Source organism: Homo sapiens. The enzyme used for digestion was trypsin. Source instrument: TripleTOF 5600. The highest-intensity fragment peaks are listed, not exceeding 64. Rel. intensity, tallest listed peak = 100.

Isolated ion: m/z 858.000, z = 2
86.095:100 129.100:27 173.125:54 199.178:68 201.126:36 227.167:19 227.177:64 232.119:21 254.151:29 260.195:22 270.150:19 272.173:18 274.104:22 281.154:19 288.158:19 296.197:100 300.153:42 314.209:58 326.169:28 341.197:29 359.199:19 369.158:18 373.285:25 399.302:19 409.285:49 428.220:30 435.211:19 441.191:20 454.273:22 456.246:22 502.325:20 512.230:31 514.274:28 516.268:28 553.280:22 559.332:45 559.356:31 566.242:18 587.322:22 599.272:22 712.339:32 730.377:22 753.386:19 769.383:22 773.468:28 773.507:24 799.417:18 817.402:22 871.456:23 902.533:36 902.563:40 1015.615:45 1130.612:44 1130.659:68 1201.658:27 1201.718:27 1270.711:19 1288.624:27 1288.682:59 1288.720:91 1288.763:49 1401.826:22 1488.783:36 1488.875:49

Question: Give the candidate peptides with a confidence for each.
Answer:
* ILSISADIETIGEILK: almost certain

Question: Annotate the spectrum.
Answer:
- imm(L/I), 86.095
- a2, 199.178
- b2, 227.177
- y2, 260.195
- internal SAD, 274.104
- internal SIS, 288.158
- b3-H2O, 296.197
- b3, 314.209
- y3, 373.285
- b4-H2O, 409.285
- y4, 502.325
- y5, 559.356
- y7, 773.468
- y8, 902.533
- y9, 1015.615
- y10, 1130.612
- y11, 1201.658
- y12-H2O, 1270.711
- y12, 1288.682

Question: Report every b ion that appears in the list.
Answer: b2 and b3.

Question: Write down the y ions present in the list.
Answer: y2, y3, y4, y5, y7, y8, y9, y10, y11 and y12.